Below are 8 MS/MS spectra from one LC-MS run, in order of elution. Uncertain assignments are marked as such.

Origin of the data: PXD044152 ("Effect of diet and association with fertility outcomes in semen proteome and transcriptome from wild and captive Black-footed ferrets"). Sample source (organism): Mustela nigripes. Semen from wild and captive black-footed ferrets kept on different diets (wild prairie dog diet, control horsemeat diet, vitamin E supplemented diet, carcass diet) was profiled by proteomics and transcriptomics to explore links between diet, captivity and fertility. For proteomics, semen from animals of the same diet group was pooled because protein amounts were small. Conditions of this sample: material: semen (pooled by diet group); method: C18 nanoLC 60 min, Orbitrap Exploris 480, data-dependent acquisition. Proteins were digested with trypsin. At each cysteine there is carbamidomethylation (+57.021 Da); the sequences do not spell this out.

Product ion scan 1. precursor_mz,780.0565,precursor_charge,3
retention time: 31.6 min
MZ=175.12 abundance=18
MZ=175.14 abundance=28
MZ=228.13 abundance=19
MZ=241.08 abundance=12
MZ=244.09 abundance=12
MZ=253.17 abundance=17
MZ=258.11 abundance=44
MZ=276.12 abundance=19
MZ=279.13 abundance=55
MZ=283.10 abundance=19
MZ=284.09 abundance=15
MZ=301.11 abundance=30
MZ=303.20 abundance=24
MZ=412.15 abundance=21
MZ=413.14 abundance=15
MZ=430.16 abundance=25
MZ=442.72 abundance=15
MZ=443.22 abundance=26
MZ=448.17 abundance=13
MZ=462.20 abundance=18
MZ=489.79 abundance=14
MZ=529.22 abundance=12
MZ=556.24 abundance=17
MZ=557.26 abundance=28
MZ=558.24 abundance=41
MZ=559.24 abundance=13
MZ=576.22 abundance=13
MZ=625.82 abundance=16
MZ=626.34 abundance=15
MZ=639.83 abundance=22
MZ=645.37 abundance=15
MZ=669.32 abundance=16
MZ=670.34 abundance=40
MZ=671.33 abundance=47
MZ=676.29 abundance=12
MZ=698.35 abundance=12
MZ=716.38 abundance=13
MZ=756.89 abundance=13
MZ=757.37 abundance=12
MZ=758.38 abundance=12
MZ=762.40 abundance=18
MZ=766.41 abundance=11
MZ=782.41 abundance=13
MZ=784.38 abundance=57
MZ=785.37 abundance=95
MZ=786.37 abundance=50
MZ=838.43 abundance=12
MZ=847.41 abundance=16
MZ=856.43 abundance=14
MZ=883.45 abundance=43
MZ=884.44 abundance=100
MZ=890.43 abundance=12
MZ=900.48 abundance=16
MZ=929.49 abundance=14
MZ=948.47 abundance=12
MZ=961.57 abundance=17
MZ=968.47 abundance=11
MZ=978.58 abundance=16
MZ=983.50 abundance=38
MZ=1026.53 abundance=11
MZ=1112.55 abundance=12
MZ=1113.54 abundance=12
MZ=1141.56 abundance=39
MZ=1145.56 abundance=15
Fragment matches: 645.37 y6, 782.41 y7, 929.49 y8, 1141.56 b9, 639.83 b10^2, 847.41 b13^2, 968.47 b15^2, 253.17 b2-NH3, 175.12 b3-H2O^2
Putative peptide: IRPHIFFDDHMFHIEGAQK
Estimated confidence: 0.90
Chemical formula: C108H156N30O27S
Cleavages seen: 6 of 18
Order taken from the database: I1-D9, I14-E15, G16-K19

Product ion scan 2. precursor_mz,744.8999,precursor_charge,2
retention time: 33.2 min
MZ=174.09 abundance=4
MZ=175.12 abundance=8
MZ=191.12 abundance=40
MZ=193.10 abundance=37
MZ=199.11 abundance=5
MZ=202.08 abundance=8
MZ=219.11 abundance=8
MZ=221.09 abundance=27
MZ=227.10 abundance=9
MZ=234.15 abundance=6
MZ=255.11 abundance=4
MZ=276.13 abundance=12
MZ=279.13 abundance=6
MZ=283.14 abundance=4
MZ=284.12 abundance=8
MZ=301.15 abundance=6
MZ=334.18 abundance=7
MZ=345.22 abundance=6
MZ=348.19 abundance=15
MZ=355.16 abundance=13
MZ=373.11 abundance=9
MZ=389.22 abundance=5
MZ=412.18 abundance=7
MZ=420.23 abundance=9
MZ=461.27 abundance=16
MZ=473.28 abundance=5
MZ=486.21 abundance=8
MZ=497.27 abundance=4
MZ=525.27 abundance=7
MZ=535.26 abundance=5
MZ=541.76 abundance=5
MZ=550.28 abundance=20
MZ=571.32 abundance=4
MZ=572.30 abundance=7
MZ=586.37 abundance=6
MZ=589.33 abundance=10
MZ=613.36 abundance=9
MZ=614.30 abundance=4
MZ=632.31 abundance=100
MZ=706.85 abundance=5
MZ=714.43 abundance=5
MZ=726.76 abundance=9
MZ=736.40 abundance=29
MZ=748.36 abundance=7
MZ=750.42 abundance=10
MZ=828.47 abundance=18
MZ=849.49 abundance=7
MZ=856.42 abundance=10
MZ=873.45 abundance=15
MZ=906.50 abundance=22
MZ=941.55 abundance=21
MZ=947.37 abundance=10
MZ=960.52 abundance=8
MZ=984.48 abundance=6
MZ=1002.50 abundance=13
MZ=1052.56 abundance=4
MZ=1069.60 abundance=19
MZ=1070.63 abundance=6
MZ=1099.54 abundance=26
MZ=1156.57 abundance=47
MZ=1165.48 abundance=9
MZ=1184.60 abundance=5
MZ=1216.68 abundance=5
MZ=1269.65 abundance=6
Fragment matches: 175.12 y1, 345.22 y3, 473.28 y4, 586.37 y5, 714.43 y6, 828.47 y7, 941.55 y8, 1216.68 y10, 255.11 b3-H2O
Putative peptide: GTNFQLNQLQGLR
Estimated confidence: 0.99
Chemical formula: C64H105N21O20
Cleavages seen: 8 of 12
Order taken from the database: G1-N3, F4-Q5, G11-L12
Likely co-fragmented peptide: GYLGPEQLPDCLK (2+), giving 221.09 b2, 334.18 b3, 535.26 y4, 632.31 y5, 873.45 y7, 1002.50 y8, 1099.54 y9, 1156.57 y10, 1269.65 y11

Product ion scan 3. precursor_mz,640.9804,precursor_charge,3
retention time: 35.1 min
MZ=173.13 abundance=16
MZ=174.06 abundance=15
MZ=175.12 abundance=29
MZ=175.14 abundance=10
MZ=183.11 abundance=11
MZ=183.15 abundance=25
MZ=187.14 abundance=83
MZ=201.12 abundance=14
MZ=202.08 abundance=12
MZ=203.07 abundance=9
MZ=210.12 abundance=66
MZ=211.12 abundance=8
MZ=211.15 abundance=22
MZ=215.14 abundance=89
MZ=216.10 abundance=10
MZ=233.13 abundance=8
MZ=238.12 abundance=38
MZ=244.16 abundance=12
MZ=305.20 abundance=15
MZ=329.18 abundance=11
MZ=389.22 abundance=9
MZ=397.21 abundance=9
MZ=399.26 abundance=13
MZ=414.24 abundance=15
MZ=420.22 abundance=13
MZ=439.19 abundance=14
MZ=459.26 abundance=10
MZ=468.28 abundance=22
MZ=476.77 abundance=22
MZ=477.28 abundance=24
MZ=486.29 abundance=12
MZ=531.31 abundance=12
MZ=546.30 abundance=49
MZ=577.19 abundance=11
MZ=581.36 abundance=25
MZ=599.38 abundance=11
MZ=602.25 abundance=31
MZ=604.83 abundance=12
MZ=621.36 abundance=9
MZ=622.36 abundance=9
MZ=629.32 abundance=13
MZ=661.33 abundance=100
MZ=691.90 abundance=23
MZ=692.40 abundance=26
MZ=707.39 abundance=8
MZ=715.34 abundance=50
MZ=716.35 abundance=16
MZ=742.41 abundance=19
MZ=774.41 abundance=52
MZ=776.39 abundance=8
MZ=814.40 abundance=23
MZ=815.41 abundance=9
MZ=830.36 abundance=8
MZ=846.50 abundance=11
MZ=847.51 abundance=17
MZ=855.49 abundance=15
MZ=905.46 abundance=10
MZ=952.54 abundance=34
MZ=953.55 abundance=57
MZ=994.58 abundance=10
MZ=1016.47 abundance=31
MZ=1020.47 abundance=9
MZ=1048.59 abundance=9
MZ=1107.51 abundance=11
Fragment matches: 175.12 y1, 459.26 y4, 546.30 y5, 661.33 y6, 774.41 y7, 905.46 y8, 1020.47 y9, 1107.51 y10, 439.19 b4, 602.25 b5, 715.34 b6, 814.40 b7, 1016.47 b9
Putative peptide: SVHDYLVSDMLDSNVAR
Estimated confidence: 0.90
Chemical formula: C81H129N23O29S
Cleavages seen: 11 of 16
Order taken from the database: S1-D4, N14-A16

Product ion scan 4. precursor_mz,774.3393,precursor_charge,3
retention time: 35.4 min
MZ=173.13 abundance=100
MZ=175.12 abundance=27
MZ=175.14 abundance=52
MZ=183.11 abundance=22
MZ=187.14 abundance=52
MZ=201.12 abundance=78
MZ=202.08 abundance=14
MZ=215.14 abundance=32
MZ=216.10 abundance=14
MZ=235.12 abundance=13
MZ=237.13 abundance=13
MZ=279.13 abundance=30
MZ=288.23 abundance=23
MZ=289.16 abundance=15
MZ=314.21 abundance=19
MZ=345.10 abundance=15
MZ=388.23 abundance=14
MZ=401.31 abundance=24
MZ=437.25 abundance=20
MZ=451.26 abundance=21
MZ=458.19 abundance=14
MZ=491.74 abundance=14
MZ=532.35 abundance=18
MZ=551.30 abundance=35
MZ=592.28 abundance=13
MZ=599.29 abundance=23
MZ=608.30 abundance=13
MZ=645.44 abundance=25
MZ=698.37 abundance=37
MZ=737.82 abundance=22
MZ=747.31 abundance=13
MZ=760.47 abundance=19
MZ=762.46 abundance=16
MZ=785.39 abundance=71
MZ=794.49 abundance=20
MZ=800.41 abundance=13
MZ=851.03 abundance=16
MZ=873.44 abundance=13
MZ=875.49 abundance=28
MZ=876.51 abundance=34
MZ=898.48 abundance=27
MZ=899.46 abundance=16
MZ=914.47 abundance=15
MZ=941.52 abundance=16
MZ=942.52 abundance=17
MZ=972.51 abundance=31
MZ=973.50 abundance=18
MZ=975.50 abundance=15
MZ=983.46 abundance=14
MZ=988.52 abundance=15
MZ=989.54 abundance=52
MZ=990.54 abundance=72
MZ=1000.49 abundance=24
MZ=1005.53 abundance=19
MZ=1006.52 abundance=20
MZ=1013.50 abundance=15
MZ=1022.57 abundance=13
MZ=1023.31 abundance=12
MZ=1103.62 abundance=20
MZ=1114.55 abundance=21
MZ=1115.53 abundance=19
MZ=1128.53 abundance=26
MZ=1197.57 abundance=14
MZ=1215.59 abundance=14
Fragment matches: 175.12 y1, 289.16 y2, 388.23 y3, 551.30 y4, 698.37 y5, 785.39 y6, 898.48 y7, 1013.50 y8, 1128.53 y9, 201.12 b2, 314.21 b3, 183.11 b2-H2O, 173.13 a2
Putative peptide: TVISPDGECSM(ox)DDLSFYVNR
Estimated confidence: 0.99
Chemical formula: C97H149N25O37S2
Cleavages seen: 11 of 19
Order taken from the database: T1-V2, S4-M11

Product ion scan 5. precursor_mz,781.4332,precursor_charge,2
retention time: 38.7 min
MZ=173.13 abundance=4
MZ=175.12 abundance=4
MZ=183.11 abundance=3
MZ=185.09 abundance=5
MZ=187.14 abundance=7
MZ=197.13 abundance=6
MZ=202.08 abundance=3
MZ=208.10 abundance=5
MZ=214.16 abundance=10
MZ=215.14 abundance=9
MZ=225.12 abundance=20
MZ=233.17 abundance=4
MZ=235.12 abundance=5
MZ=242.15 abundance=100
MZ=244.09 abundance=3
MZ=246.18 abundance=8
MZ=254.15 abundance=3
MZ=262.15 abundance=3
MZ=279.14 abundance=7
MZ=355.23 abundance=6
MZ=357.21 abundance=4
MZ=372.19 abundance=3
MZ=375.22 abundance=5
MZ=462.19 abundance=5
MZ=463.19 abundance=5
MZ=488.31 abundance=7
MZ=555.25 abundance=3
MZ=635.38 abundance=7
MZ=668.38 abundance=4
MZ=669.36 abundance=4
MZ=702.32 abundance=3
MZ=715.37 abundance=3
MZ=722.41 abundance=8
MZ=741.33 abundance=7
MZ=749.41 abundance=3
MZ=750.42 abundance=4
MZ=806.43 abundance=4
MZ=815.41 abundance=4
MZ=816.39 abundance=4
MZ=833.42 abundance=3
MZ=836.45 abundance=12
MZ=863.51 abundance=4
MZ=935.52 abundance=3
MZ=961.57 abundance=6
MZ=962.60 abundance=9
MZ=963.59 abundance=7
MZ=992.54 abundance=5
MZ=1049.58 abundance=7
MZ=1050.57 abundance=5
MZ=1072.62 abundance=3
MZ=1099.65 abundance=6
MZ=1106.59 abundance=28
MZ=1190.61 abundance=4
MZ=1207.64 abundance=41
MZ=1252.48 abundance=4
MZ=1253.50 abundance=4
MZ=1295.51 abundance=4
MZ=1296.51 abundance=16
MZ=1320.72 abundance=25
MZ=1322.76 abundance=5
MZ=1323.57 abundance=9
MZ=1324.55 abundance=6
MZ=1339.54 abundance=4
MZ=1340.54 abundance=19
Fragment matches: 246.18 y2, 375.22 y3, 488.31 y4, 635.38 y5, 722.41 y6, 836.45 y7, 935.52 y8, 992.54 y9, 1106.59 y11, 1207.64 y12, 1320.72 y13, 242.15 b2, 355.23 b3, 357.21 y3-H2O, 1190.61 y12-NH3, 225.12 b2-NH3, 214.16 a2, 187.14 internal-IT-CO, 197.13 internal-IT-H2O, 202.08 internal-NS, 215.14 internal-IT
Putative peptide: LQITGGGVNSFLEVK
Estimated confidence: 0.99
Chemical formula: C70H116N18O22
Cleavages seen: 11 of 14
Order taken from the database: L1-Q2, V14-K15

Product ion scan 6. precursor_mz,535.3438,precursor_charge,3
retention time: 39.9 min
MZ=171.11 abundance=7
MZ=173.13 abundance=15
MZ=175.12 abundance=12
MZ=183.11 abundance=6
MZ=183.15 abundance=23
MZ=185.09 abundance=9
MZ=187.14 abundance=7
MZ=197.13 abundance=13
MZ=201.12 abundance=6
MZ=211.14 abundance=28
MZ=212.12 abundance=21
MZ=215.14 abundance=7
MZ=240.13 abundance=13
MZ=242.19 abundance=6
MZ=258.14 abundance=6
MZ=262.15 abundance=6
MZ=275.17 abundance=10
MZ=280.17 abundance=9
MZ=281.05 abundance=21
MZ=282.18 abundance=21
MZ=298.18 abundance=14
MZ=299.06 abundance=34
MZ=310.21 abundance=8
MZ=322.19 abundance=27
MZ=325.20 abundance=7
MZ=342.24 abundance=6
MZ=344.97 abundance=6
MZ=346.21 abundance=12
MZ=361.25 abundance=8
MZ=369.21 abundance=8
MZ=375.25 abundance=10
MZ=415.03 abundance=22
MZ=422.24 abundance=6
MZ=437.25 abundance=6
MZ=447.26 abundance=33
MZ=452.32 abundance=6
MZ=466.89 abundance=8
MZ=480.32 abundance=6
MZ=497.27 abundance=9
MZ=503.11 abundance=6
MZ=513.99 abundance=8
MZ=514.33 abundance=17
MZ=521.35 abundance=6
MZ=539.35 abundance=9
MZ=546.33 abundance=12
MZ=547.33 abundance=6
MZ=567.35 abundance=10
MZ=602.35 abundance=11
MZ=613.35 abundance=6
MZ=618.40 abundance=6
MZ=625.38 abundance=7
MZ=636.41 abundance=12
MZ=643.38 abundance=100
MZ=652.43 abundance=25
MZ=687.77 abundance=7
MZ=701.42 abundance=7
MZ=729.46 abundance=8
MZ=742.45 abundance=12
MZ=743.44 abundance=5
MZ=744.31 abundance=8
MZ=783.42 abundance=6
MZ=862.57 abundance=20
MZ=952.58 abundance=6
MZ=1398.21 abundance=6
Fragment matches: 275.17 y2, 346.21 y3, 447.26 y4, 546.33 y5, 643.38 y6, 322.19 y6^2, 742.45 y7, 952.58 y9, 625.38 y12^2, 242.19 b2, 452.32 b4, 539.35 b5, 652.43 b6, 375.25 b7^2, 862.57 b8, 729.46 b14^2, 258.14 y2-NH3, 521.35 b5-H2O, 280.17 internal-LPS-H2O, 298.18 internal-LPS, 310.21 internal-PLV, 369.21 internal-PVTA, 497.27 internal-PVTAQ
Putative peptide: LKLPSIPLVPVTAQK
Estimated confidence: 0.99
Chemical formula: C76H134N18O19
Cleavages seen: 13 of 14
Order taken from the database: L1-K2

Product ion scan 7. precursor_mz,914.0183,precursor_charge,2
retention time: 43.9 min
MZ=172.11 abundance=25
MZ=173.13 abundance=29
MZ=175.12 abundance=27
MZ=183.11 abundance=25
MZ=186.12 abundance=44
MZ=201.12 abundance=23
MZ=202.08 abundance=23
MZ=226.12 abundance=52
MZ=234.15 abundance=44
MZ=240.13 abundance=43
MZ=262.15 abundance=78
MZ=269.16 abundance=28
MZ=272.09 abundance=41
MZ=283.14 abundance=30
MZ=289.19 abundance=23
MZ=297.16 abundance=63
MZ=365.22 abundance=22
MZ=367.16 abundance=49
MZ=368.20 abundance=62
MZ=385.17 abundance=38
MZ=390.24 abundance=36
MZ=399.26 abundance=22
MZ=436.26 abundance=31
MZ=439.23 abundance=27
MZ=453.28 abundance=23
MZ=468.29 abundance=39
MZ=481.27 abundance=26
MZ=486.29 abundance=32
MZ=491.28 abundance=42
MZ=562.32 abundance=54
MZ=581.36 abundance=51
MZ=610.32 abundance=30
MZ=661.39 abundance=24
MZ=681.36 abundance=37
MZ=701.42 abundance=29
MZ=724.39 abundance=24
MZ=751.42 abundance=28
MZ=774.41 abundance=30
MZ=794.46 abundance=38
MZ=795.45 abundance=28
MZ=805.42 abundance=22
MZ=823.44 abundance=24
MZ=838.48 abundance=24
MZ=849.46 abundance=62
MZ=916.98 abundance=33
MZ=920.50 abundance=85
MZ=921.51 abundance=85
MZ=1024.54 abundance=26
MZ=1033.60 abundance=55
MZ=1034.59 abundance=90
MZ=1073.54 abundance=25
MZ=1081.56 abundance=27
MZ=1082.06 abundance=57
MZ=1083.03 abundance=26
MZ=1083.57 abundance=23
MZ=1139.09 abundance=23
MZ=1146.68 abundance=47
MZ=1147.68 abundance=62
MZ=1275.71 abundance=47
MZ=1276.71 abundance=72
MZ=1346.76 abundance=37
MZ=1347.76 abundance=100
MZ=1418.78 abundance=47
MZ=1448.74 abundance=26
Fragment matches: 234.15 y2, 390.24 y4, 491.28 y5, 562.32 y6, 661.39 y7, 849.46 y9, 920.50 y10, 1033.60 y11, 1146.68 y12, 1275.71 y13, 1346.76 y14, 481.27 b6, 681.36 b8, 453.28 a6, 226.12 internal-AGP, 240.13 internal-PAA, 297.16 internal-AGPA, 921.51 y10 iso1, 1147.68 y12 iso1, 1276.71 y13 iso1
Putative peptide: LAGPAAAELLASTVATGVSK
Estimated confidence: 0.99
Chemical formula: C80H139N21O27
Cleavages seen: 11 of 19
Order taken from the database: L1-A6, S12-T13, G17-V18, S19-K20

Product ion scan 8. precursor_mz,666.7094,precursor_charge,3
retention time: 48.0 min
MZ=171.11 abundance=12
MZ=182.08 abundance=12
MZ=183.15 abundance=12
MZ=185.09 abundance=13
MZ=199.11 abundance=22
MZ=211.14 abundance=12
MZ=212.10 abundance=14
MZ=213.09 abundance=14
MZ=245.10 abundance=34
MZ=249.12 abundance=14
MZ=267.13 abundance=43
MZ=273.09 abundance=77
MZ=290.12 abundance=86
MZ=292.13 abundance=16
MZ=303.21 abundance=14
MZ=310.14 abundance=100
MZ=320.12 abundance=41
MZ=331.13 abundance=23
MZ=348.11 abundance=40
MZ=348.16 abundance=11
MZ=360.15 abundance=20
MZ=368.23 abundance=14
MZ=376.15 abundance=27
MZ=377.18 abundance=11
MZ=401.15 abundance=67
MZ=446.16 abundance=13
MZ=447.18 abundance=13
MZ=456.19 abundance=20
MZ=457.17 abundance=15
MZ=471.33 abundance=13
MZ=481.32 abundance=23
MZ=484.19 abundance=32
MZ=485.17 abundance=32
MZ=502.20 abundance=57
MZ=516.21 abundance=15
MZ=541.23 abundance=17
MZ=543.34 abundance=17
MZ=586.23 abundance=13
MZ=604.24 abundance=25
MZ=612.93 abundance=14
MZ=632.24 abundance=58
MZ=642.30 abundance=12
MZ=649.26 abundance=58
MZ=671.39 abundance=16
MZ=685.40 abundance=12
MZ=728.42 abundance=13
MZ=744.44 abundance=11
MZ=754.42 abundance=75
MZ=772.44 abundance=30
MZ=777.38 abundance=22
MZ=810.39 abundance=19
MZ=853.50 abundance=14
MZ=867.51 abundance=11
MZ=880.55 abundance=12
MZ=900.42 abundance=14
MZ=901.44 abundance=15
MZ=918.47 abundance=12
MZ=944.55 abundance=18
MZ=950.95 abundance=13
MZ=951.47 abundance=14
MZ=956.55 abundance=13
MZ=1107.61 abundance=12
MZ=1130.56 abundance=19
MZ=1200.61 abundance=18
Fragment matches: 944.55 y8, 642.30 b6, 880.55 y8-CH4SO, 810.39 b8-H2O
Putative peptide: NHYGGIVSLIPIVLDLM(ox)K
Estimated confidence: 0.60